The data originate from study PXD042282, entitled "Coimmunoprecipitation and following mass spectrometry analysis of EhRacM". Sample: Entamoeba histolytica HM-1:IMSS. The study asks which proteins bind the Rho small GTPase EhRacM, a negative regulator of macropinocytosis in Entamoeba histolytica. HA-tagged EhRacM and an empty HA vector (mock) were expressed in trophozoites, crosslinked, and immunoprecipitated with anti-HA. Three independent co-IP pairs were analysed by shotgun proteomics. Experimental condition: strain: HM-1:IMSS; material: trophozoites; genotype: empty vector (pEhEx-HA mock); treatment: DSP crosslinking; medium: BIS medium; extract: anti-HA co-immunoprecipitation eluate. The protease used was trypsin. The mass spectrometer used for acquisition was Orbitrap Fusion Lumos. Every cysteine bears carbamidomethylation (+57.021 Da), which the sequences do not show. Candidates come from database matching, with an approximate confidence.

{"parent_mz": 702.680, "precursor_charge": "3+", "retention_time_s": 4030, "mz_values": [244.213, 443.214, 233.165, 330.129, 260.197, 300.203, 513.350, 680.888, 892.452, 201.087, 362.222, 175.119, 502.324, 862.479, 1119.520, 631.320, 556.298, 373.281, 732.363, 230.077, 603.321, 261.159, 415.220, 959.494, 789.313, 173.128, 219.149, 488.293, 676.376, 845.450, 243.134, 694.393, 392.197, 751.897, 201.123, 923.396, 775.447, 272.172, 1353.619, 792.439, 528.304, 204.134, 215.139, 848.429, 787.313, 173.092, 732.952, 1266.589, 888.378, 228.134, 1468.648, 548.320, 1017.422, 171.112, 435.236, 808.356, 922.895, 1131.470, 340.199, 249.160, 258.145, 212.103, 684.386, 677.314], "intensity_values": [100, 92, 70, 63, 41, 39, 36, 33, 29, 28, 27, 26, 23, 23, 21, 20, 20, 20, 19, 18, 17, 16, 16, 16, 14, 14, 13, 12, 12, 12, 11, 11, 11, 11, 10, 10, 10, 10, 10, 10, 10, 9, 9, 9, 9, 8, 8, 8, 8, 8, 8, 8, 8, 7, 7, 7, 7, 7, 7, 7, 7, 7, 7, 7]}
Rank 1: THSNFSDVENLSVQLYPR
Probability: 90%
Modified residues: none | Formula: C92H140N26O31 | Share of listed intensity explained: 12% | Backbone bonds with an ion: 11 of 17 | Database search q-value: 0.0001 | From protein: glycine--tRNA ligase (EHI_073460, C4LXL0) | Organism: Entamoeba histolytica | Measured neutral mass: 2105.018 Da | Order taken from the database: T1-D7
Annotated peaks:
y1	175.12
y7	862.48
b7	789.31
y5	676.38
y7-NH3	845.45
y6	775.45
y2	272.17
b8	888.38
y4	548.32
b9	1017.42
y3	435.24
b10	1131.47
Apparently also in the isolation window: FINDFDSFCNLEDANKR/3 at m/z 702.32, with b2 261.16, y4 488.29, y5 603.32, y6 732.36, y8 959.49, y9 1119.52, y10 1266.59, y11 1353.62, y12 1468.65